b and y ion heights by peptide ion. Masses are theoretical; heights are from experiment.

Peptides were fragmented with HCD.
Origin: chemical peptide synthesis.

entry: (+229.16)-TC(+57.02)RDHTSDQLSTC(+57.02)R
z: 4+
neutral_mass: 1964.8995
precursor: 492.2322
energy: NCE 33
mz: [175.119,262.118,335.150,401.519,402.184,436.197,444.205,481.900,483.719,510.910,523.229,601.775,602.772,636.313,665.804,722.346,764.372]
ab: [11,4,12,59,17,39,63,12,24,6,100,25,6,15,30,4,20]
ion: ["y1","y4^2+","y2","b8^3+","y10^3+","y3","b9^3+","b10^3+","y8^2+","b11^3+","y4","b8^2+","y10^2+","y5","b9^2+","b10^2+","y6"]

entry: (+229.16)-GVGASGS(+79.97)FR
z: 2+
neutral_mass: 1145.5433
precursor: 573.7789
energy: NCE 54
mz: [175.119,287.192,322.187,386.260,443.282,514.319,601.351,658.372]
ab: [100,67,18,36,81,46,12,4]
ion: ["y1","b1","y2","b2","b3","b4","b5","b6"]

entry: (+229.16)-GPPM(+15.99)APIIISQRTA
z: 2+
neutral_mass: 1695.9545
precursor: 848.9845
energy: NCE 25
mz: [287.192,562.294,699.370,705.892,753.937,804.461,909.507,998.599,1022.591,1135.675,1410.777]
ab: [44,22,22,100,44,33,11,22,22,22,22]
ion: ["b1","y5","b5","y13^2+","b12^2+","b13^2+","b7","y9","b8","b9","y13"]

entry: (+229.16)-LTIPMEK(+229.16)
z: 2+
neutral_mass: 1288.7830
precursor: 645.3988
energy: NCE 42
mz: [343.254,367.209,376.276,444.302,505.318,557.386,636.359,654.439,733.412,785.479,846.496,914.522,947.543]
ab: [60,2,39,100,18,28,9,1,72,2,4,1,4]
ion: ["b1","y4^2+","y1","b2","y2","b3","y3","b4","y4","b5","y5","b6","y6"]

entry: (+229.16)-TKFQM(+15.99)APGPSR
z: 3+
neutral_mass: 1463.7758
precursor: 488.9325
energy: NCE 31
mz: [175.119,257.143,292.661,303.694,359.204,367.724,416.225,430.208,441.241,459.313,476.760,513.278,584.315,606.381,731.350,734.440,859.409,881.475,952.512]
ab: [6,20,1,1,5,5,11,1,6,48,2,100,29,16,19,7,3,2,3]
ion: ["y1","y5^2+","y6^2+","b3^2+","y3","b4^2+","y4","y8^2+","b5^2+","b2","b6^2+","y5","y6","b3","y7","b4","y8","b5","b6"]

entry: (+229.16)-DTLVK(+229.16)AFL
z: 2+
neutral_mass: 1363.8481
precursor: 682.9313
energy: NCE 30
mz: [279.170,345.197,446.245,508.331,543.850,559.329,617.384,658.397,707.465,806.534,919.618,1020.665]
ab: [1,66,12,45,69,15,100,21,17,9,4,20]
ion: ["y2","b1","b2","b5^2+","b6^2+","b3","b7^2+","b4","y4","y5","y6","y7"]